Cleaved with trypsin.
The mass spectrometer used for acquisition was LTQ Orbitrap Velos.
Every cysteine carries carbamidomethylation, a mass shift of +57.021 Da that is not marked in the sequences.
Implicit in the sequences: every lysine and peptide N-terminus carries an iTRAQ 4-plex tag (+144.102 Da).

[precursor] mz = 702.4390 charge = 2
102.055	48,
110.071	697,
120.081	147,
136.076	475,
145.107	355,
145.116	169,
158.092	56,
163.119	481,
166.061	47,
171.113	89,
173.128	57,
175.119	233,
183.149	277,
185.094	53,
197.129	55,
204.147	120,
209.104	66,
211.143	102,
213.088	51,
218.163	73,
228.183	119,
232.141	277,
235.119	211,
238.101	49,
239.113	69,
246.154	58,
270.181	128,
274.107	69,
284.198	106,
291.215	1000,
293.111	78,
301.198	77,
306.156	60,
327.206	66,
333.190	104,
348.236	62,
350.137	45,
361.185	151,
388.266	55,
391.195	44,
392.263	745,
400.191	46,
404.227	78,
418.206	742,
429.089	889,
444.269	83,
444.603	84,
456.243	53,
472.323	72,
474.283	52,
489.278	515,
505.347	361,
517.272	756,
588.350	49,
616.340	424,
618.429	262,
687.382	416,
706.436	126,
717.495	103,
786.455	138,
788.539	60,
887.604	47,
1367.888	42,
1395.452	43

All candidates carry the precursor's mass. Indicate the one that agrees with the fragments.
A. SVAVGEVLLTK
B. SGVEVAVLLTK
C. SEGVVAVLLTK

C. How many b and y ions does each candidate match? 8 for A, 12 for B and 14 for C.

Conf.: 0.99
Identified fragments: 102.055 E immonium, 171.113 int(VA), 204.147 a(1), 232.141 b(1), 270.181 int(VVA), 284.198 int(AVL), 291.215 y(1), 327.206 int(GVVA), 333.190 a(2), 361.185 b(2), 392.263 y(2), 400.191 b(3)-H2O, 418.206 b(3), 489.278 a(4), 505.347 y(3), 517.272 b(4), 588.350 a(5), 616.340 b(5), 618.429 y(4), 687.382 b(6), 717.495 y(5), 786.455 b(7), 788.539 y(6), 887.604 y(7)